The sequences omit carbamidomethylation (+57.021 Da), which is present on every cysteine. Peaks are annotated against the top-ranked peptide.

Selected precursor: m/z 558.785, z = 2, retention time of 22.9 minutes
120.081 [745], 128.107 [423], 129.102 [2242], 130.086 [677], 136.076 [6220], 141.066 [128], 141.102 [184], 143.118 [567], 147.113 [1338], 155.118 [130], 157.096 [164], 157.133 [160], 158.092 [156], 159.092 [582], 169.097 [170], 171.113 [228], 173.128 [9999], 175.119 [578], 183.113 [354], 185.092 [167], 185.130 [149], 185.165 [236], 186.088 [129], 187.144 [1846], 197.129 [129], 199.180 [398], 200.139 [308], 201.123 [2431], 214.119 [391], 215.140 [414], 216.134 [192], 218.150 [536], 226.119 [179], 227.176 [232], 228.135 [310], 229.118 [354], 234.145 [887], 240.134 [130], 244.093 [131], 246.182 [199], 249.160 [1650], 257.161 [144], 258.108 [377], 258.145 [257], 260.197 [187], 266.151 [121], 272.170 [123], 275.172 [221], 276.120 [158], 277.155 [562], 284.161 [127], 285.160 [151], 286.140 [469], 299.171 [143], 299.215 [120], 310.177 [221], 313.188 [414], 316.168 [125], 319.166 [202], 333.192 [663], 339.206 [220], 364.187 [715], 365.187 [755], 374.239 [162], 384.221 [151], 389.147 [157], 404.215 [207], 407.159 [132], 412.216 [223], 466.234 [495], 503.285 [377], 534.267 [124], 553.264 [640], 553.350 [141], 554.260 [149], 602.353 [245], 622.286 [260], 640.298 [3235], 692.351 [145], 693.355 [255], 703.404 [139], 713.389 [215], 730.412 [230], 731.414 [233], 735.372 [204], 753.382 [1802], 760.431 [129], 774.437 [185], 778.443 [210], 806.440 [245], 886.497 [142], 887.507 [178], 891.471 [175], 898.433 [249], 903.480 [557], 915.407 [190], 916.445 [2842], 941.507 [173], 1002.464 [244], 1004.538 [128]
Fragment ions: 173.128 (a2), 136.076 (imm Y), 640.298 (y6), 916.445 (y8), 201.123 (b2), 129.102 (y1-18), 753.382 (y7), 249.160 (int IY-28), 147.113 (y1), 234.145 (y2), 365.187 (y3), 364.187 (b3), 130.086 (y1-17), 553.264 (y5), 277.155 (int IY), 466.234 (y4), 258.108 (int SST-18), 183.113 (b2-18), 622.286 (y6-18), 898.433 (y8-18), 735.372 (y7-18), 216.134 (y2-18), 276.120 (int SST), 407.159 (int SSTM)
First choice: SIYLSSTMSK (0.99)
Modified residues: none | Chemical formula: C48H81N11O17S | Calculated monoisotopic mass: 1115.5533 Da | Intensity explained: 66% | Cleavages seen: 8 of 9 | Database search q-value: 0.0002 | Residues the ladder does not order: S1-I2
Probable second peptide in the scan: LDGVQVVADAK (2+, m/z 557.81): 218.150 (y2), 229.118 (b2), 286.140 (b3), 404.215 (y4), 503.285 (y5), 602.353 (y6), 730.412 (y7), 886.497 (y9)

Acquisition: Protein cleavage by trypsin. Instrument used: Q Exactive HF. Fragmentation used: HCD.